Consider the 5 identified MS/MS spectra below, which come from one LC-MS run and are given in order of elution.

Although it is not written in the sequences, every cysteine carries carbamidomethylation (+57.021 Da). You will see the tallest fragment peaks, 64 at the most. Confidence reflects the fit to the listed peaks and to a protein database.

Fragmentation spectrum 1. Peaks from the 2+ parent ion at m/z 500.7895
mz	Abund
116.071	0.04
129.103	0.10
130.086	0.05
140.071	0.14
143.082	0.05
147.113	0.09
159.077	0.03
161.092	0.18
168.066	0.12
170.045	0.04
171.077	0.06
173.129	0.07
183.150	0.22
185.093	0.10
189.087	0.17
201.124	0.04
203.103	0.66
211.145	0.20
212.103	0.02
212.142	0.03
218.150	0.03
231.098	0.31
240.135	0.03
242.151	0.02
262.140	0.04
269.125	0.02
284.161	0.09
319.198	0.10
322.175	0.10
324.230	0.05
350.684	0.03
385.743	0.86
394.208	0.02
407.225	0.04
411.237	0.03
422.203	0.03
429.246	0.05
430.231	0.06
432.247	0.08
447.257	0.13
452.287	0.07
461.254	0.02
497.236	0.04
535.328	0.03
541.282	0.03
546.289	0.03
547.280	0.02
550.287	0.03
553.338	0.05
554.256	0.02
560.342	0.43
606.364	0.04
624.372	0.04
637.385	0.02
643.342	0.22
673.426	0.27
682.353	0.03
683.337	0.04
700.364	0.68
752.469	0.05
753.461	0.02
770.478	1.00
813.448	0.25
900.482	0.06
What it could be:
1. TEPLIQTAK, secure, 99%
Fragment ions: 129.103 (y1-18) | 130.086 (y1-17) | 147.113 (y1) | 183.150 (int(PL-28)) | 201.124 (y2-17) | 203.103 (a2) | 211.145 (int(PL)) | 218.150 (y2) | 231.098 (b2) | 242.151 (int(IQ)) | 319.198 (y3) | 324.230 (int(PLI)) | 385.743 (y7^2) | 429.246 (y4-18) | 430.231 (y4-17) | 447.257 (y4) | 452.287 (int(PLIQ)) | 553.338 (int(PLIQT)) | 560.342 (y5) | 624.372 (int(PLIQTA)) | 673.426 (y6) | 752.469 (y7-18) | 770.478 (y7)

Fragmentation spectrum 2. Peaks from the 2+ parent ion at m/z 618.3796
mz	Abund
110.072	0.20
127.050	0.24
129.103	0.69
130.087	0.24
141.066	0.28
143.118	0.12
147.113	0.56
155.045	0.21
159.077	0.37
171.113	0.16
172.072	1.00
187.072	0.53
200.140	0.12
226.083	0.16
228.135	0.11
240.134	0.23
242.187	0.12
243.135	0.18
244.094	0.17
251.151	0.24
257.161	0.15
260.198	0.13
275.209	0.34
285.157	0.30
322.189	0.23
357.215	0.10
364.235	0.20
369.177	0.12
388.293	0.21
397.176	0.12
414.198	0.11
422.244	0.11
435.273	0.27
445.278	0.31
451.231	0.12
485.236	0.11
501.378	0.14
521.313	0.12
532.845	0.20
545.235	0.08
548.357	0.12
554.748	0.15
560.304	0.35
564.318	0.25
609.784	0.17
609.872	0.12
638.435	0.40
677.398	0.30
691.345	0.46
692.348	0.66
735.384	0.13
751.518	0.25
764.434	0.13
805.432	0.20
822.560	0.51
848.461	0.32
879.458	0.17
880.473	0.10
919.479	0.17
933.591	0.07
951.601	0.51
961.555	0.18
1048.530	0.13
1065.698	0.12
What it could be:
1. GNLEAIHIIKK, secure, 99%
Fragment ions: 110.072 (immonium H) | 129.103 (y1-18) | 130.087 (y1-17) | 147.113 (y1) | 155.045 (b2-17) | 172.072 (b2) | 200.140 (int(NL-28)) | 228.135 (int(NL)) | 242.187 (int(IK)) | 243.135 (int(LE)) | 251.151 (int(IH)) | 257.161 (a3) | 275.209 (y2) | 285.157 (b3) | 322.189 (int(AIH)) | 364.235 (int(IHI)) | 388.293 (y3) | 397.176 (b4-17) | 414.198 (b4) | 435.273 (int(AIHI)) | 451.231 (int(EAIH)) | 485.236 (b5) | 501.378 (y4) | 532.845 (y9^2) | 609.872 (p-17^2) | 638.435 (y5) | 735.384 (b7) | 751.518 (y6) | 822.560 (y7) | 848.461 (b8) | 933.591 (y8-18) | 951.601 (y8) | 961.555 (b9)

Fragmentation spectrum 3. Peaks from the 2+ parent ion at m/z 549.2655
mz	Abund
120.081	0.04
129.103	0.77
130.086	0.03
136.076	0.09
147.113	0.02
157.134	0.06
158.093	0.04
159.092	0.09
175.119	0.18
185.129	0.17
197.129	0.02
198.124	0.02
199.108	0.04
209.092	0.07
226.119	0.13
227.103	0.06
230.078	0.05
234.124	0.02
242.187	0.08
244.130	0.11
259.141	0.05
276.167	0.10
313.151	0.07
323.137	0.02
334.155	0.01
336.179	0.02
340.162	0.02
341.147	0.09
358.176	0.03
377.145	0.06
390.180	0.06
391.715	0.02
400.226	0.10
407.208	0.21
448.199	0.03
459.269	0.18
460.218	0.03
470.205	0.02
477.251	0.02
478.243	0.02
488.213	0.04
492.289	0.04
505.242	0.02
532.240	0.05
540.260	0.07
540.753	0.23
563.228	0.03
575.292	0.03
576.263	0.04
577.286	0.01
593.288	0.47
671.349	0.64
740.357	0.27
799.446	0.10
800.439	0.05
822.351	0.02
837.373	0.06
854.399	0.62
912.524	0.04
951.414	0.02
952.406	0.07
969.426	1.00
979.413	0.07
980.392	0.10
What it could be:
1. KDNFWMTR, secure, 99%
Fragment ions: 120.081 (immonium F) | 158.093 (y1-17) | 159.092 (immonium W) | 175.119 (y1) | 226.119 (b2-18) | 227.103 (b2-17) | 230.078 (int(DN)) | 244.130 (b2) | 259.141 (y2-17) | 276.167 (y2) | 334.155 (int(FW)) | 340.162 (b3-18) | 341.147 (b3-17) | 358.176 (b3) | 377.145 (int(DNF)) | 390.180 (y3-17) | 407.208 (y3) | 448.199 (int(NFW)) | 488.213 (b4-17) | 505.242 (b4) | 540.260 (p-18^2) | 540.753 (p-17^2) | 563.228 (int(DNFW)) | 576.263 (y4-17) | 593.288 (y4) | 740.357 (y5) | 837.373 (y6-17) | 854.399 (y6) | 951.414 (y7-18) | 952.406 (y7-17) | 969.426 (y7)

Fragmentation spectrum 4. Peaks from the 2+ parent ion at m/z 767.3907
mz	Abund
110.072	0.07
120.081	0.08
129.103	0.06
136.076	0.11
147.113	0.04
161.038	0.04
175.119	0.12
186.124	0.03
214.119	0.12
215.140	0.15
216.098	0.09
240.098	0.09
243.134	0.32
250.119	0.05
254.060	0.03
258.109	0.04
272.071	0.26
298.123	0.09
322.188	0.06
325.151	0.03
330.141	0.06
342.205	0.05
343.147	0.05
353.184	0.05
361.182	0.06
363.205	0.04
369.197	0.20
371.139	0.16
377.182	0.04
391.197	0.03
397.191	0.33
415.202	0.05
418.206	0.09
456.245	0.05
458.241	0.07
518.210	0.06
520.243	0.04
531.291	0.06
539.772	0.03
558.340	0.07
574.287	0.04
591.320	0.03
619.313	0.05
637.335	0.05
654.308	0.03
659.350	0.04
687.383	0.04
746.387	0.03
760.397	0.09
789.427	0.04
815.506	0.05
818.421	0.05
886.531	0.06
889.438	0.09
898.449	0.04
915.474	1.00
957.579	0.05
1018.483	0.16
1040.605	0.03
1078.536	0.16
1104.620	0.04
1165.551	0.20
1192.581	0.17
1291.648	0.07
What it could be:
1. LEVNYPMENGIVR, secure, 99%
Fragment ions: 136.076 (immonium Y) | 175.119 (y1) | 186.124 (int(VN-28)) | 214.119 (int(VN)) | 215.140 (a2) | 243.134 (b2) | 342.205 (b3) | 377.182 (int(VNY)) | 456.245 (b4) | 458.241 (y8^2) | 539.772 (y9^2) | 558.340 (y5) | 591.320 (a5) | 619.313 (b5) | 687.383 (y6) | 818.421 (y7) | 898.449 (y8-17) | 915.474 (y8) | 1078.536 (y9) | 1192.581 (y10) | 1291.648 (y11)

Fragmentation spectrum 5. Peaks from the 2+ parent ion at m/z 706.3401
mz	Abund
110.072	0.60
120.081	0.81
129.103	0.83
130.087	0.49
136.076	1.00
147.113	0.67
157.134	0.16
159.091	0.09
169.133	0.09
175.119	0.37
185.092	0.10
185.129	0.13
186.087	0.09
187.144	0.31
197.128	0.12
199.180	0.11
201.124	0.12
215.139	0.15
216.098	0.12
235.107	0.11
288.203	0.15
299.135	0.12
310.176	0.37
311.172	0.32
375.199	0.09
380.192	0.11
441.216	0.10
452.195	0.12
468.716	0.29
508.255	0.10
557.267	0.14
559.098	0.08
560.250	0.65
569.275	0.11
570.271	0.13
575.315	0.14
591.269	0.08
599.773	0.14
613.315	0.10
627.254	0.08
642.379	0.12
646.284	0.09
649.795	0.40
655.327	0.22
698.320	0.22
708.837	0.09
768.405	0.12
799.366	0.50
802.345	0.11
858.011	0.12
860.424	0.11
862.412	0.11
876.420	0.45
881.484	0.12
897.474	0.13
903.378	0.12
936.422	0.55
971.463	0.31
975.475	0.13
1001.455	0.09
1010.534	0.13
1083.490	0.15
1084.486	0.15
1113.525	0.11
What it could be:
1. ITNFHTEQMYK, secure, 99%
Fragment ions: 110.072 (immonium H) | 120.081 (immonium F) | 129.103 (y1-18) | 130.087 (y1-17) | 136.076 (immonium Y) | 147.113 (y1) | 187.144 (a2) | 197.128 (b2-18) | 215.139 (b2) | 216.098 (int(TN)) | 310.176 (y2) | 311.172 (b3-18) | 441.216 (y3) | 468.716 (y7^2) | 569.275 (y4) | 613.315 (b5) | 649.795 (y10^2) | 698.320 (y5) | 799.366 (y6) | 936.422 (y7) | 971.463 (b8) | 1083.490 (y8) | 1084.486 (b9-18)

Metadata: This one is from Homo sapiens. The technique used to fragment the peptides was HCD.